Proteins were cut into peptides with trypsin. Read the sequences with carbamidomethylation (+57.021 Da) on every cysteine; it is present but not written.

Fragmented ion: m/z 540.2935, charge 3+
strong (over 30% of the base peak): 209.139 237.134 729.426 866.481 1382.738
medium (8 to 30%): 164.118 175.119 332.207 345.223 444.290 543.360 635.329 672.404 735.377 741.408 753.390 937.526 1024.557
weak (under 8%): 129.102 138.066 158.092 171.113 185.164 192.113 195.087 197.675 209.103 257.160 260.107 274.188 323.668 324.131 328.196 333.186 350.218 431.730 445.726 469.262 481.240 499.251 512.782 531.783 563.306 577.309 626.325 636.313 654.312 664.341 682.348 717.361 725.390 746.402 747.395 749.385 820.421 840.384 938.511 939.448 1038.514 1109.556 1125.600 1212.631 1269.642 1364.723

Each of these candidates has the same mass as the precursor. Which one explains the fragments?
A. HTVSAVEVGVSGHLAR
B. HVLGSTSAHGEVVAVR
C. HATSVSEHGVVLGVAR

B, namely HVLGSTSAHGEVVAVR. Ion matches (b and y): 4 for A, 24 for B and 4 for C.

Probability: 99%
Marked peaks:
y1 +R: 175.12
y2 +V: 274.19
y3 +A: 345.22
y4 +V: 444.29
y5 +V: 543.36
y6 +E: 672.40
y7 +G: 729.43
y8 +H: 866.48
y9 +A: 937.53
y9^2: 469.26
y10 +S: 1024.56
y10^2: 512.78
y11 +T: 1125.60
y11^2: 563.31
y12 +S: 1212.63
y13 +G: 1269.64
y13^2: 635.33
y14 +L: 1382.74
y15^2 +V: 741.41
b2 +HV: 237.13
b3 +L: 350.22
b7: 682.35
b8 +A: 753.39
b9^2 +H: 445.73
y1-NH3: 158.09
y2-NH3: 257.16
y3-NH3: 328.20
y13-H2O^2: 626.33
y14-H2O: 1364.72
b3-H2O: 332.21
b6-H2O: 577.31
b7-H2O: 664.34
b8-H2O: 735.38
a2: 209.14
a8: 725.39
LG internal: 171.11
HG internal: 195.09
AH internal: 209.10
HGE internal: 324.13